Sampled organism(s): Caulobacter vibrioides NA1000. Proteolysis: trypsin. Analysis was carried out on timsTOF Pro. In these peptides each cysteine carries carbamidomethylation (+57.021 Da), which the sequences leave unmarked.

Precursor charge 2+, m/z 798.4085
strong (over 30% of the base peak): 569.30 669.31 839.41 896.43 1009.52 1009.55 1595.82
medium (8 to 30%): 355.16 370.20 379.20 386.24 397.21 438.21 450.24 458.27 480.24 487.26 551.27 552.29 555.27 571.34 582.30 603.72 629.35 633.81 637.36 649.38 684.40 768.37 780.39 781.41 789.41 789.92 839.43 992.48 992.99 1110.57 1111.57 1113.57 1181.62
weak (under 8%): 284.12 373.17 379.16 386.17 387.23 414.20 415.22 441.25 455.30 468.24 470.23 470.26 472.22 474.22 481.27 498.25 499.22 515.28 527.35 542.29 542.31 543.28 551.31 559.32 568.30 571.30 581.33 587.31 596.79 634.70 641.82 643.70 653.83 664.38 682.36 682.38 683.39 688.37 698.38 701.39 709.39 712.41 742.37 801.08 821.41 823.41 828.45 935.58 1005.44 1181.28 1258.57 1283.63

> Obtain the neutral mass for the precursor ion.
1594.802 Da; that is (m/z − 1.00728) times 2.

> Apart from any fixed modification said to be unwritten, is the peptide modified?
No, none.

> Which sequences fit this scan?
EALTATLGAVNDAHGR, 99%

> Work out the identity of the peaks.
y5 555.27
y6 669.31
y7 768.37
y8 839.41
y9 896.43
y10 1009.52
y11 1110.57
y12 1181.62
y13^2 641.82
y14^2 698.38
b4 415.22
b6 587.31
b9 828.45
y8-H2O 821.41
y10-NH3 992.48
y12-H2O^2 582.30
b4-H2O 397.21
b5-H2O 468.24
b6-H2O 569.30
b7-H2O 682.38
a4 387.23
p-H2O^2 789.41
p 1595.82
p-H2O^2 M+1 789.92
y11 M+1 1111.57

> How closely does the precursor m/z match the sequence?
Calculated m/z 798.4104 implies an error of -2.4 ppm.